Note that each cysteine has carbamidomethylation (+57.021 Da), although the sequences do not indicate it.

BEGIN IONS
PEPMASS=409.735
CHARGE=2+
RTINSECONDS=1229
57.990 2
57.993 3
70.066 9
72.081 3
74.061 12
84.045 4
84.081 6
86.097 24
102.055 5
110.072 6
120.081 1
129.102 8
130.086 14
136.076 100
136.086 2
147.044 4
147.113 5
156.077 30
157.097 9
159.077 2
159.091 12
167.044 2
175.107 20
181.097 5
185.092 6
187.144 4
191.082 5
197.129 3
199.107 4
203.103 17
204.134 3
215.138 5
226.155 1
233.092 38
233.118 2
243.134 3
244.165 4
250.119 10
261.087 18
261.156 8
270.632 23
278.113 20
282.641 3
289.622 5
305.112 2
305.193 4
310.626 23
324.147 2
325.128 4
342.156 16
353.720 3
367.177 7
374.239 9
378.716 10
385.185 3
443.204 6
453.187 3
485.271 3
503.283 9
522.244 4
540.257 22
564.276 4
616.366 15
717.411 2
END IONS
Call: TTLELGGK
Confidence: 0.99
Not ruled out: none in contention
Modifications: none; Intensity explained: 27%; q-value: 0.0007; Neutral mass: 817.455 Da; Stretches of unproven order: none
Ions assigned: 86.097 immonium L/I; 175.107 a2; 203.103 b2; 616.366 y6; 130.086 y1-NH3; 74.061 a1; 503.283 y5; 374.239 y4; 129.102 y1-H2O; 261.156 y3; 185.092 b2-H2O; 84.081 immonium K-NH3; 147.113 y1; 102.055 immonium E; 84.045 immonium E-H2O; 204.134 y2; 485.271 y5-H2O; 717.411 y7

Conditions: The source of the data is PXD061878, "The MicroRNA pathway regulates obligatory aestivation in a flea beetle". The sample comes from Psylliodes chrysocephalus. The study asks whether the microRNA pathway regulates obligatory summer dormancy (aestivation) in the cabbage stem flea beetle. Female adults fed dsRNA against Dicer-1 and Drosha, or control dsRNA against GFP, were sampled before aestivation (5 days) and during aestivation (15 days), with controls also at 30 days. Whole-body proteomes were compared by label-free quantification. Recorded for this sample: material: whole body, adult females (pool of 4). Protein digestion was performed with trypsin. These are HCD spectra acquired on Q Exactive.